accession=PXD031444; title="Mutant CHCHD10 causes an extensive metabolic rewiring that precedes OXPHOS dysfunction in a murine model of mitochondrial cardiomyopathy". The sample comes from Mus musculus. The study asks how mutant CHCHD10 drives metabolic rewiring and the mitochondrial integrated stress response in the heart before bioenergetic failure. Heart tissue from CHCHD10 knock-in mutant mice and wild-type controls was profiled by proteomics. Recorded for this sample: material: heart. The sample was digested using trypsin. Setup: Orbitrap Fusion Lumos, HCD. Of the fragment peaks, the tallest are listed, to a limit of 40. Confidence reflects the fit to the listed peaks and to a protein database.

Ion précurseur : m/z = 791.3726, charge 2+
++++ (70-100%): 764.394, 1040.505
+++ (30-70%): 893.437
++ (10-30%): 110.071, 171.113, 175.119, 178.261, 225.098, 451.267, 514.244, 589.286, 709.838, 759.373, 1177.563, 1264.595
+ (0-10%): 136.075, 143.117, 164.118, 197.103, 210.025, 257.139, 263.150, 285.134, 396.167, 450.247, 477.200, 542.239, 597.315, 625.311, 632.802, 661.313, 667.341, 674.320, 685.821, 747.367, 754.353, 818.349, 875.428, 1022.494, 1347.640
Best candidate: VAM[+15.9949]SHFEPSEYIR (confident, 99%)
Formula: C70H104N18O22S; Calculated monoisotopic mass: 1580.7293 Da; Matched intensity: 86%; Backbone bonds with an ion: 9 of 12; From protein: Aconitate hydratase, mitochondrial (Aco2, Q99KI0); Measured neutral mass: 1580.731 Da
Ions assigned: 110.07 (imm H) | 136.08 (imm Y) | 143.12 (a2) | 171.11 (b2) | 175.12 (y1) | 197.10 (int. SH-CO) | 225.10 (int. SH) | 257.14 (int. HF-CO) | 285.13 (int. HF) | 451.27 (y3) | 477.20 (int. PSEY) | 514.24 (a5) | 542.24 (b5) | 589.29 (y9^2) | 625.31 (b6-CH4SO) | 632.80 (y10^2) | 667.34 (y5) | 747.37 (y6-NH3) | 754.35 (b7-CH4SO) | 759.37 (p-CH4SO^2) | 764.39 (y6) | 818.35 (b7) | 875.43 (y7-H2O) | 893.44 (y7) | 1022.49 (y8-H2O) | 1040.51 (y8) | 1177.56 (y9) | 1264.60 (y10) | 1347.64 (y11-CH4SO)